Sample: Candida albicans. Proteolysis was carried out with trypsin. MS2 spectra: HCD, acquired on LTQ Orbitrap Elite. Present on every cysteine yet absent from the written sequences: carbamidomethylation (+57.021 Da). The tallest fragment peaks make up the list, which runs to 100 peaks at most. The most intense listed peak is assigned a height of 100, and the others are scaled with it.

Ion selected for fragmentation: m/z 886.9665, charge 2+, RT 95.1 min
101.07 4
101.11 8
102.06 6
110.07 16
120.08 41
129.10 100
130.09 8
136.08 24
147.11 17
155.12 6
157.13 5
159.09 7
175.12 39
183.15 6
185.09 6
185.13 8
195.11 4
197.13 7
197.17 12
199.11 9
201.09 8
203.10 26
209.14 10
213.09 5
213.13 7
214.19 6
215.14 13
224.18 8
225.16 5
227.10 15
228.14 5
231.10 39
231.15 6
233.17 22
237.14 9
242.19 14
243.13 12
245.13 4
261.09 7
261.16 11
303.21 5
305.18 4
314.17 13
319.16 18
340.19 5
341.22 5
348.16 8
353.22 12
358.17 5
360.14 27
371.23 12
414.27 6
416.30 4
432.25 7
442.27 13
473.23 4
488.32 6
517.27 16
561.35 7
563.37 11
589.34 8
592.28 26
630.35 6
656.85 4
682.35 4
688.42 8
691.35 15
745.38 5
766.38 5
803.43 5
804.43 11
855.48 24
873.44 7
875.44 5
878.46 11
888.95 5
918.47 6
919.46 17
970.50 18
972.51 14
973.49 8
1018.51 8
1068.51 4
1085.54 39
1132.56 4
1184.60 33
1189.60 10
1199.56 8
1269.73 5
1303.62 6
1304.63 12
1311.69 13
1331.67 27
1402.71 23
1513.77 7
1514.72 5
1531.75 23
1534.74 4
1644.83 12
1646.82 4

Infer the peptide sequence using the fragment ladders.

The precursor has m/z 886.9665 and charge 2+, which gives a neutral mass of 1771.918 Da.

Beginning at water plus a proton (19.018), read the y ions from the C-terminus:
y1 175.12: +156.10 = R
y2 303.21: +128.09 = K
y3 416.30: +113.09 = L/I
y4 563.37: +147.07 = F
y6 855.48: +292.11 = a gap consistent with E + Y
y7 970.50: +115.02 = D
y8 1085.54: +115.04 = D
y9 1184.60: +99.06 = V
y10 1331.67: +147.07 = F
y11 1402.71: +71.04 = A
y12 1531.75: +129.04 = E
y13 1644.83: +113.08 = L/I
Last y ion to MH+: 128.10 = K

b ions in order from the N-terminus, measured from a proton (1.007):
b2 242.19: +241.18 = a gap consistent with K + L/I
b3 371.23: +129.04 = E
b4 442.27: +71.04 = A
b5 589.34: +147.07 = F
b7 803.43: +214.09 = a gap consistent with D + V
b8 918.47: +115.04 = D

Reading, N- to C-terminus: KLEAFVDD(292.11 Da)FLKR (unresolved stretches are given as masses). L stands for leucine or isoleucine, which have the same mass.

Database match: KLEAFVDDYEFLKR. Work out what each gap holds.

- YE: calculated 292.106, observed 292.11
Calculated mass 1771.914 Da; observed 1771.918 Da.

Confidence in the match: very high, 99%
Assignments: 101.11 a1; 102.06 imm E; 120.08 imm F; 136.08 imm Y; 175.12 y1; 214.19 a2; 224.18 b2-H2O; 225.16 b2-NH3; 242.19 b2; 303.21 y2; 314.17 int(LEA); 348.16 int(EAF); 353.22 b3-H2O; 371.23 b3; 414.27 a4; 416.30 y3; 442.27 b4; 561.35 a5; 563.37 y4; 589.34 b5; 766.38 y12++; 803.43 b7; 855.48 y6; 878.46 parent-NH3++; 918.47 b8; 970.50 y7; 1068.51 y8-NH3; 1085.54 y8; 1184.60 y9; 1331.67 y10; 1402.71 y11; 1514.72 y12-NH3; 1531.75 y12; 1644.83 y13